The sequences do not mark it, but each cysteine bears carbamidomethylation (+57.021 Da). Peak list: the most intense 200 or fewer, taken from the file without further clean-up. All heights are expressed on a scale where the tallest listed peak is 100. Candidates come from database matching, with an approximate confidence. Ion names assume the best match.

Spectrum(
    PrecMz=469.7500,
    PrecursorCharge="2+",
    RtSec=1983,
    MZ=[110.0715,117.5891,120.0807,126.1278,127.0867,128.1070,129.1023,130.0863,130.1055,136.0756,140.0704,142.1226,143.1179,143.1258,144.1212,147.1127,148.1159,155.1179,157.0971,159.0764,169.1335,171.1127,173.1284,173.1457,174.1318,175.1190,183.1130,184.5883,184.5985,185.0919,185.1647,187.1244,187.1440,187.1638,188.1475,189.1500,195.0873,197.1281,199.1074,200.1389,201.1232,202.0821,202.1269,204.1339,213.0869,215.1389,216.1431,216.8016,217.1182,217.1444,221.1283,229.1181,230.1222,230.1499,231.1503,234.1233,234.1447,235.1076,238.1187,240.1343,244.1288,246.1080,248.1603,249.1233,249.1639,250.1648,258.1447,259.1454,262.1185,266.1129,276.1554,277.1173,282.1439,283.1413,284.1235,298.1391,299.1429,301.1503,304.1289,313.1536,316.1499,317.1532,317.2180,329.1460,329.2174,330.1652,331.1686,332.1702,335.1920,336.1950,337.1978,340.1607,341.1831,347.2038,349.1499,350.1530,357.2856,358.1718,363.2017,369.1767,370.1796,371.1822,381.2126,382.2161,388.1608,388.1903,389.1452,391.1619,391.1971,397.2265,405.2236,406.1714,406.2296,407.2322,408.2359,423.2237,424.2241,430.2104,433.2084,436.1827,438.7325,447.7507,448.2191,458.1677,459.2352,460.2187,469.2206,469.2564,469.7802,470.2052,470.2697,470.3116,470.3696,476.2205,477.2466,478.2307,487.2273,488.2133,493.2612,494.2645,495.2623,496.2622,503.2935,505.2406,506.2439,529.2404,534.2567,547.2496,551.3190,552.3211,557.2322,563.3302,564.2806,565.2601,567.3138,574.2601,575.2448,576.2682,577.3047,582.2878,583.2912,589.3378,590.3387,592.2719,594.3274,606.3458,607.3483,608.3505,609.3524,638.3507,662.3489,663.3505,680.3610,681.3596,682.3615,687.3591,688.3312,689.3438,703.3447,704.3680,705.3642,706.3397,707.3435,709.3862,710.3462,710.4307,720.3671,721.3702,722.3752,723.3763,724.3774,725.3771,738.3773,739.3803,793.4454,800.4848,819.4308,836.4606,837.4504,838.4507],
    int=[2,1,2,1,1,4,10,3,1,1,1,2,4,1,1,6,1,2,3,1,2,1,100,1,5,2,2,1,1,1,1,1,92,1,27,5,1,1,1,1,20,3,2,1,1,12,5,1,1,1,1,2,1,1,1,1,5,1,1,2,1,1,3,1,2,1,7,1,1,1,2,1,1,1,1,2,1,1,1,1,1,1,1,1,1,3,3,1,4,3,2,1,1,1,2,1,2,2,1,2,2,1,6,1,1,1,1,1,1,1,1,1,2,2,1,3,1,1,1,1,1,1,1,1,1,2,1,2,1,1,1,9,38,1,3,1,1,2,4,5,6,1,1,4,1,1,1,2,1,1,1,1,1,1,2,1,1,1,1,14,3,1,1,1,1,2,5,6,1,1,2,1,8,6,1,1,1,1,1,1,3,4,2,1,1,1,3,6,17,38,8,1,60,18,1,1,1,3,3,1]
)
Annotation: 120.0807: imm. F, 129.1023: y1-H2O, 130.0863: y1-NH3, 130.1055: y1-H2O+i, 147.1127: y1, 148.1159: y1+i, 157.0971: VG internal, 173.1284: a2, 174.1318: a2+i, 183.1130: b2-H2O, 201.1232: b2, 202.0821: SN internal, 202.1269: b2+i, 217.1182: y2-NH3, 230.1499: a3, 234.1233: NF-CO internal, 234.1447: y2, 235.1076: FS internal, 240.1343: b3-H2O, 244.1288: GVS internal, 258.1447: b3, 259.1454: b3+i, 262.1185: NF internal, 283.1413: VSN-H2O internal, 301.1503: VSN internal, 341.1831: y6(2+), 349.1499: SNF internal, 350.1530: SNF internal+i, 358.1718: GVSN internal, 363.2017: y3-H2O, 381.2126: y3, 382.2161: y3+i, 436.1827: SNFS internal, 448.2191: VSNF internal, 477.2466: y4-H2O, 478.2307: y4-NH3, 564.2806: y5-H2O, 565.2601: y5-NH3, 582.2878: y5, 583.2912: y5+i, 688.3312: b7-NH3, 720.3671: y7-H2O, 738.3773: y7, 739.3803: y7+i, 819.4308: y8-H2O, 837.4504: y8, 838.4507: y8+i
Candidate peptides:
#1 TVGVSNFSK (99%)
Modifications: none; Molecular formula: C41H67N11O14; Calculated monoisotopic mass: 937.4869 Da; Error: -1.5 ppm; Matched intensity: 39%; Protein: Aldo-keto reductase family (A0A0F7SR71); Protein's organism: Phaffia rhodozyma
Likely interfering peptide: TLDLSASTK, 2+, precursor 468.26. Ions: 215.1389: b2, 248.1603: y2, 330.1652: b3, 335.1920: y3, 406.2296: y4, 493.2612: y5, 606.3458: y6, 721.3702: y7

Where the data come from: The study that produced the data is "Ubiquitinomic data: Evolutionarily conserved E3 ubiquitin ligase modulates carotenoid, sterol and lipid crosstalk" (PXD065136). The sample was sourced from Phaffia rhodozyma. Digested with trypsin. Instrument: Q Exactive HF-X; fragmentation: HCD.